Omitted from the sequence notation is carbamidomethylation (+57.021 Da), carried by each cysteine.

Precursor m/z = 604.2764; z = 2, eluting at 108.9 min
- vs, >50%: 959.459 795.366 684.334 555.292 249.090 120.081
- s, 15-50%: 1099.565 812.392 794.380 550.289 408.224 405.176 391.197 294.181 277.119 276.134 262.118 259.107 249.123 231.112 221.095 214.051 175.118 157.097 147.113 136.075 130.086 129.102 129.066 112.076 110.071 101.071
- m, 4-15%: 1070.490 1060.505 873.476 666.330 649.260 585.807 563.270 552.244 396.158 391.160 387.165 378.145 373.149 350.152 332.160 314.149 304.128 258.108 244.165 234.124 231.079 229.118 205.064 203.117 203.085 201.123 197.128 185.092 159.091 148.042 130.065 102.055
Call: M(ox)TFQEFNFK
Chance of being right: 99%
Precursor error: +0.2 ppm
Intensity explained: 72%
Bond coverage: 8 of 8
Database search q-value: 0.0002
Observed mass: 1206.538 Da
Residues the ladder does not order: none
Peak identities: 101.071 is imm. Q; 102.055 is imm. E; 120.081 is imm. F; 129.102 is y1-H2O; 130.086 is y1-NH3; 147.113 is y1; 185.092 is b2-CH4SO; 221.095 is a2; 231.079 is b2-H2O; 231.112 is int(TF-H2O); 234.124 is int(FN-CO); 249.090 is b2; 249.123 is int(TF); 258.108 is int(QE); 259.107 is int(EF-H2O); 262.118 is int(FN); 276.134 is int(FQ); 277.119 is int(EF); 294.181 is y2; 332.160 is b3-CH4SO; 373.149 is int(EFN-H2O); 378.145 is b3-H2O; 387.165 is int(FQE-H2O); 391.160 is int(EFN); 391.197 is y3-NH3; 396.158 is b3; 405.176 is int(FQE); 408.224 is y3; 552.244 is int(FQEF); 555.292 is y4; 666.330 is y5-H2O; 684.334 is y5; 794.380 is y6-H2O; 795.366 is y6-NH3; 812.392 is y6; 959.459 is y7; 1060.505 is y8

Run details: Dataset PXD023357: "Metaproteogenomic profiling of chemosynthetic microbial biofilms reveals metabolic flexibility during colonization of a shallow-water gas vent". Experimental condition: organism: microbial mat metagenome (Epsilon- and Gammaproteobacteria); material: filamentous microbial biofilm; setting: shallow-water marine gas vent, about 3 m depth; extract: total protein, Laemmli buffer and urea, in-gel trypsin digest; method: label-free nanoLC-MS/MS, C18, Q Exactive HF, data-dependent acquisition. Peptides were generated by digestion with trypsin.